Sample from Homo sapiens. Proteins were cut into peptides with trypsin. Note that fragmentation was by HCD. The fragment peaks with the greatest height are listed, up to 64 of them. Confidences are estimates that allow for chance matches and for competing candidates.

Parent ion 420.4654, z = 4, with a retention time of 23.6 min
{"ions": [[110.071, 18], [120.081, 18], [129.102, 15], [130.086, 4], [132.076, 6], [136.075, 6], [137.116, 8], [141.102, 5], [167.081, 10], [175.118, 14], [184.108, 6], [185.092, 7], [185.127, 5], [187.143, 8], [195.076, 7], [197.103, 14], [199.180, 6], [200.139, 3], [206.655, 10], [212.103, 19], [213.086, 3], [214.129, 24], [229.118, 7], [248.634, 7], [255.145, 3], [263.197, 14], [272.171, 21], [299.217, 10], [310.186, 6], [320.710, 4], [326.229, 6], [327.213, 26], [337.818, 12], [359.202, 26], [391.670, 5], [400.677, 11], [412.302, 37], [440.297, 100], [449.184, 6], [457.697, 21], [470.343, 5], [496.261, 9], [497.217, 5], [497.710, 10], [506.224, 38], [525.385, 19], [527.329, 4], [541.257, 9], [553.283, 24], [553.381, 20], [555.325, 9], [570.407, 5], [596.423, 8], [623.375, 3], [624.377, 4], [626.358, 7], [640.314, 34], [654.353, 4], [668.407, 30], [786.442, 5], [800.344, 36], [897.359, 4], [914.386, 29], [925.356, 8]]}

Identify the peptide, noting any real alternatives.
{"GRLLIDPNC[Carbamidomethyl]SGHSPR": 0.99}

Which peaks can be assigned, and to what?
110.071  imm(H)
167.081  int SP-H2O
175.118  y1
184.108  int PN-CO
185.092  int SP
197.103  b2-NH3
212.103  int PN
213.086  int DP
214.129  b2
229.118  int ID
248.634  y4 2+
255.145  y2-NH3
272.171  y2
299.217  a3
310.186  b3-NH3
327.213  b3
337.818  y9 3+
359.202  y3
391.670  y7-H2O 2+
400.677  y7 2+
412.302  a4
440.297  b4
449.184  y8-NH3 2+
457.697  y8 2+
496.261  y4
497.217  y9-H2O 2+
497.710  y9-NH3 2+
506.224  y9 2+
525.385  a5
553.283  y5
553.381  b5
640.314  y6
668.407  b6
800.344  y7
897.359  y8-NH3
914.386  y8